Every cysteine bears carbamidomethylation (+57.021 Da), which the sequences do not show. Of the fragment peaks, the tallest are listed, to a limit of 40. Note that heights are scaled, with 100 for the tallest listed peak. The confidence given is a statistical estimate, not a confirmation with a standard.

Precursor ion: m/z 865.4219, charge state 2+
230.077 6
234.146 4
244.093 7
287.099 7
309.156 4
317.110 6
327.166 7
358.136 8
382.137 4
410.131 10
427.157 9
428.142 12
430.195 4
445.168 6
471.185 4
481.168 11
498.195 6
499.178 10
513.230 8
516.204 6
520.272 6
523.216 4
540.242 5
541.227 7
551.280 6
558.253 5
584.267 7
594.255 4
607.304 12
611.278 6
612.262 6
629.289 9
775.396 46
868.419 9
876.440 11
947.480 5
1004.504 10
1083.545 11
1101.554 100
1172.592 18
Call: LSNDGAAPGATPASGSAASK
P(correct): 0.99
Next best: none found
Modifications: none | Formula: C70H116N22O29 | Theoretical neutral mass: 1728.8279 Da | Matched intensity: 73% | Bond coverage: 10 of 19 | From protein: Vacuolar protein sorting-associated protein 11 homolog (VPS11, Q9H270) | Residues: 22-41 | Protein's organism: Homo sapiens | Observed mass: 1728.829 Da
Ions assigned: 230.077: int. ND, 234.146: y2, 244.093: int. DGA, 287.099: int. NDG, 317.110: int. SND, 327.166: int. PGAT, 358.136: int. NDGA, 430.195: b4, 520.272: y6, 540.242: b6-H2O, 541.227: b6-NH3, 551.280: y13++, 558.253: b6, 607.304: y7, 611.278: b7-H2O, 612.262: b7-NH3, 629.289: b7, 775.396: y9, 876.440: y10, 947.480: y11, 1004.504: y12, 1083.545: y13-H2O, 1101.554: y13, 1172.592: y14

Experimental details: The biological source of the sample is Homo sapiens. Recorded for this sample: clinical group: histologically normal; time: adult; material: CD4+ T cells; extract: basic reversed-phase peptide fractionation; method: basic reversed-phase fractionation, LTQ Orbitrap Elite; fraction: 12. Fragmentation used: HCD.